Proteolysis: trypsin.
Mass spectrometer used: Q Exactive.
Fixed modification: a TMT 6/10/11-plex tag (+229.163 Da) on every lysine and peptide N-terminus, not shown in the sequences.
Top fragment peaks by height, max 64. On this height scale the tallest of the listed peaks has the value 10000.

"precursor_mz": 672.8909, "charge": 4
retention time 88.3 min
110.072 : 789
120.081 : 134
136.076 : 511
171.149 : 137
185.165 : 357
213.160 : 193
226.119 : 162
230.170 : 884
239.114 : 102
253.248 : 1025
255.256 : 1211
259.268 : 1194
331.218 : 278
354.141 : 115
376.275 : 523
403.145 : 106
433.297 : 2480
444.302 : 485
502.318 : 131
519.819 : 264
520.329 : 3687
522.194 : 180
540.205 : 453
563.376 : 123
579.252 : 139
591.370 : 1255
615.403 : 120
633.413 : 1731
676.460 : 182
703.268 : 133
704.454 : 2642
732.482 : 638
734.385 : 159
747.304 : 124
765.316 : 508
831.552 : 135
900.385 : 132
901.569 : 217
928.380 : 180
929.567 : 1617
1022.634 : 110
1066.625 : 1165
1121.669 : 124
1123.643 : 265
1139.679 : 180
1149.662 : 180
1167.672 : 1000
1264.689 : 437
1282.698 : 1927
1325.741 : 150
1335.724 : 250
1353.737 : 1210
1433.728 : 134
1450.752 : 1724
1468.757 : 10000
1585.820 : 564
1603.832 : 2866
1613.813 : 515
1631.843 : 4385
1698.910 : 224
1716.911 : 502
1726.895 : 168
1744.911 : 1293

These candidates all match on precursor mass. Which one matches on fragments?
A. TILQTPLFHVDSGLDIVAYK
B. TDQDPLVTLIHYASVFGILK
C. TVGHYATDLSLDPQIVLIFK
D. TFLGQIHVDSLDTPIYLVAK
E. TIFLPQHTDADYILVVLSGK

Result: E, TIFLPQHTDADYILVVLSGK.

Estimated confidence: secure
What each peak is:
ion	m/z
H immonium	110.072
F immonium	120.081
Y immonium	136.076
internal-LV-28	185.165
internal-LV	213.160
internal-PQ	226.119
whole tag	230.170
internal-HT	239.114
b1	331.218
internal-HTD	354.141
y1	376.275
internal-TDAD	403.145
y2	433.297
b2	444.302
y3-18	502.318
y3	520.329
a3	563.376
internal-PQHTD	579.252
b3	591.370
y4-18	615.403
y4	633.413
a4	676.460
b4	704.454
y5	732.482
y6	831.552
a6	901.569
b6	929.567
b7	1066.625
a8	1139.679
b8-18	1149.662
b8	1167.672
b9-18	1264.689
b9	1282.698
a10	1325.741
b10-18	1335.724
b10	1353.737
b11-18	1450.752
b11	1468.757
b12-18	1613.813
a13	1716.911
b13-18	1726.895
b13	1744.911